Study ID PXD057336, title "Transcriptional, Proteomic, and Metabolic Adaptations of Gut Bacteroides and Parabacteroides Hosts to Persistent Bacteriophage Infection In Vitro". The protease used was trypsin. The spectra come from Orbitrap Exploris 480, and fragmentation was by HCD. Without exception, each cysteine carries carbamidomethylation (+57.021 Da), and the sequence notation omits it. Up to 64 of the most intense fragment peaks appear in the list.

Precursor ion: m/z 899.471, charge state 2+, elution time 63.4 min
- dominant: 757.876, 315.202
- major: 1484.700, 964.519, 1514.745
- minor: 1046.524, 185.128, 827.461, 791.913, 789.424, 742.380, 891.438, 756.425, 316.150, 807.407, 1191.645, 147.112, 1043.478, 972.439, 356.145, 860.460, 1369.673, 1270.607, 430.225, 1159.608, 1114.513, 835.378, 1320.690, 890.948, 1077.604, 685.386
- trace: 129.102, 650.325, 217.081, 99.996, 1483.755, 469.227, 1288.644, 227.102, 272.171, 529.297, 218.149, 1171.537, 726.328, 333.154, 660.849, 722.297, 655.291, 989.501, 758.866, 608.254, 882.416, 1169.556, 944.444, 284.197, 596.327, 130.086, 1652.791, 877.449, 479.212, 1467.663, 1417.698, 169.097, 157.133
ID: IAVPEELGEAPEYKPR
Chance of being right: 99%
Matched intensity: 34% | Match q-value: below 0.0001 | Neutral mass: 1796.927 Da
Ion assignments: [(757.876, "y(13)^2+"), (1514.745, "y(13)"), (1046.524, "y(9)"), (185.128, "b(2)"), (789.424, "y(6)"), (807.407, "y(14)^2+"), (356.145, "internal-PEE"), (860.460, "y(7)"), (1159.608, "y(10)"), (469.227, "internal-PEEL"), (1288.644, "y(11)"), (272.171, "y(2)"), (655.291, "internal-PEELGE"), (989.501, "y(8)"), (284.197, "b(3)"), (1417.698, "y(12)"), (157.133, "a(2)")]
Further peaks fit a co-eluting peptide: TDVYENLHAAGVVDPAK/2 at m/z 899.95, with y(1) 147.112, b(2) 217.081, y(2) 218.149, y(3) 315.202, b(3) 316.150, y(4) 430.225, b(4) 479.212, y(5) 529.297, b(5) 608.254, y(7) 685.386, b(6) 722.297, y(8) 756.425, y(9) 827.461, b(7) 835.378, y(10) 964.519, b(8) 972.439, b(9) 1043.478, y(11) 1077.604, b(10) 1114.513, b(11) 1171.537, y(12) 1191.645, b(12) 1270.607, y(13) 1320.690, b(13) 1369.673, y(14) 1483.755, b(14) 1484.700, b(16) 1652.791